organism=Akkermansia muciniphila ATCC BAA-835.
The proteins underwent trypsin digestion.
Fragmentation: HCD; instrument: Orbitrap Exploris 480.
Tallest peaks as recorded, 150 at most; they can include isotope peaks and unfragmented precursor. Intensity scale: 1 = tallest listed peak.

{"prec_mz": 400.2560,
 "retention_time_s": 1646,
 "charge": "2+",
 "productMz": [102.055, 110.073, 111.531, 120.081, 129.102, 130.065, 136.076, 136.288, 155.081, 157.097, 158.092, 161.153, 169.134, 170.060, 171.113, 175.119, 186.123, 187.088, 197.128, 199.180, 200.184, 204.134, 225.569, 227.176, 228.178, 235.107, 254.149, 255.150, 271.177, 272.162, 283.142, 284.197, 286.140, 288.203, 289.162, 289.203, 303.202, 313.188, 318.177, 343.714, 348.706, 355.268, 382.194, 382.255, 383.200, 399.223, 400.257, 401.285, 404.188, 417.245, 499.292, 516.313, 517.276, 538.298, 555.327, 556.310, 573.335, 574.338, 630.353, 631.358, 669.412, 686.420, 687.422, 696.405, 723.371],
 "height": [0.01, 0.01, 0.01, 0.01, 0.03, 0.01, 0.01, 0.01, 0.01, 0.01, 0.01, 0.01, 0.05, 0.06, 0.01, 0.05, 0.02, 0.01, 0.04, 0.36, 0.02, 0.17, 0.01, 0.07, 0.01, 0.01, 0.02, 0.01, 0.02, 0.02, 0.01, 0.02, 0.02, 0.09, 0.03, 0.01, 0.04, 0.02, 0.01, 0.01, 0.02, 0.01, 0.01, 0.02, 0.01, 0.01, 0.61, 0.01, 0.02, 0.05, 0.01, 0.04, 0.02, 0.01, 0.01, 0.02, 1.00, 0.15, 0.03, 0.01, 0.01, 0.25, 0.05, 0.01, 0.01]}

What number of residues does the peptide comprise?
It contains 7 residues.

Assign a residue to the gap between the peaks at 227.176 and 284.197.
Difference 57.021, in line with glycine (G) (residue mass 57.021).

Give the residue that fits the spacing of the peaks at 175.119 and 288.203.
The residue mass of leucine or isoleucine (L/I) is 113.084, which matches the gap of 113.084.

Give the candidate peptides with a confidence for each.
LLGVELR (99%)

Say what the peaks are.
102.06 -> imm. E, 129.10 -> internal-GV-CO, 157.10 -> internal-GV, 158.09 -> y1-NH3, 171.11 -> internal-LG, 175.12 -> y1, 199.18 -> a2, 200.18 -> a2 13C, 227.18 -> b2, 228.18 -> b2 13C, 271.18 -> y2-NH3, 284.20 -> b3, 286.14 -> internal-GVE, 288.20 -> y2, 343.71 -> y6++, 399.22 -> internal-LGVE, 400.26 -> precursor++, 417.25 -> y3, 499.29 -> y4-NH3, 516.31 -> y4, 555.33 -> y5-H2O, 556.31 -> y5-NH3, 573.34 -> y5, 574.34 -> y5 13C, 686.42 -> y6, 687.42 -> y6 13C

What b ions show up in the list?
b2 and b3.

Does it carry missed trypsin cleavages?
The peptide contains none.

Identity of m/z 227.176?
The signal at m/z 227.176 is annotated b2: the first 2 residues (LL), charge 1+.

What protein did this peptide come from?
Glutamine-dependent NAD(+) synthetase (nadE, B2UPI0), residues 410 to 416.